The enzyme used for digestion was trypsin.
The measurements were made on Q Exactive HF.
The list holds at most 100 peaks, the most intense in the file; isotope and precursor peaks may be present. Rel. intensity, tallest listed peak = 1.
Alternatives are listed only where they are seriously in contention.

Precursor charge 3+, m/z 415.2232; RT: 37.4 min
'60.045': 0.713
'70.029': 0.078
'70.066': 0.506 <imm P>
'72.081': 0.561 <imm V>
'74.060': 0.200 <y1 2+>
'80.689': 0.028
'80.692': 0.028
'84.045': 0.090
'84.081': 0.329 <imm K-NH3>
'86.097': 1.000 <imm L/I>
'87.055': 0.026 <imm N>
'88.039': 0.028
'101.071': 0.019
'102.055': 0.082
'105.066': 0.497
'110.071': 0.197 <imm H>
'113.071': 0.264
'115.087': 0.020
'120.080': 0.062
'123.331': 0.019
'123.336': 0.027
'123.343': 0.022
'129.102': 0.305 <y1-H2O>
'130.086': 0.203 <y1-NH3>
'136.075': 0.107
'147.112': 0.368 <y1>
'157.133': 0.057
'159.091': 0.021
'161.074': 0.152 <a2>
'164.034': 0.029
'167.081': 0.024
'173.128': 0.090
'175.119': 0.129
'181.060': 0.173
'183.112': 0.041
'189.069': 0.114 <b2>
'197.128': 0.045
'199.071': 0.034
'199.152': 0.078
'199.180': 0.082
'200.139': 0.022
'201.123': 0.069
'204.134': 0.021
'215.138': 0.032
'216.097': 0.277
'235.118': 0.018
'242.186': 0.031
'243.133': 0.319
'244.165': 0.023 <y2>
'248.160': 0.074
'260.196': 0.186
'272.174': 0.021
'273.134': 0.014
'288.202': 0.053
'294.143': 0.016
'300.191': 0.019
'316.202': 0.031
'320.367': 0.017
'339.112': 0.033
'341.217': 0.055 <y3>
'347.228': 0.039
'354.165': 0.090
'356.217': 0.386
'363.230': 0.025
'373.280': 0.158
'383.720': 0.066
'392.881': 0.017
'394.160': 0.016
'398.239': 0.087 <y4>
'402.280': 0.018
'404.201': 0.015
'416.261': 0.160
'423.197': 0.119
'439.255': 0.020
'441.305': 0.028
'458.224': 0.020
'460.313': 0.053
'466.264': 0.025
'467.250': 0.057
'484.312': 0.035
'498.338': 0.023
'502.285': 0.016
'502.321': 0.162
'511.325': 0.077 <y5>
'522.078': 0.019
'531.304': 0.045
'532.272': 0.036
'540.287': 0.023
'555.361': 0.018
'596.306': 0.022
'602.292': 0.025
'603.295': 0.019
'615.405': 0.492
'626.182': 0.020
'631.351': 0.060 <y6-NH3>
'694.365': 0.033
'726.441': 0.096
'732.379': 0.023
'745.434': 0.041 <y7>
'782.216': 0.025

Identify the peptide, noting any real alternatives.
GMVPNPHLGPPK 0.95
Apparently also in the isolation window: SQIELIK, charge 2, m/z 415.75; its peaks: b2 216.097, y2 260.196, y3 373.280, b4 458.224, y4 502.321, y5 615.405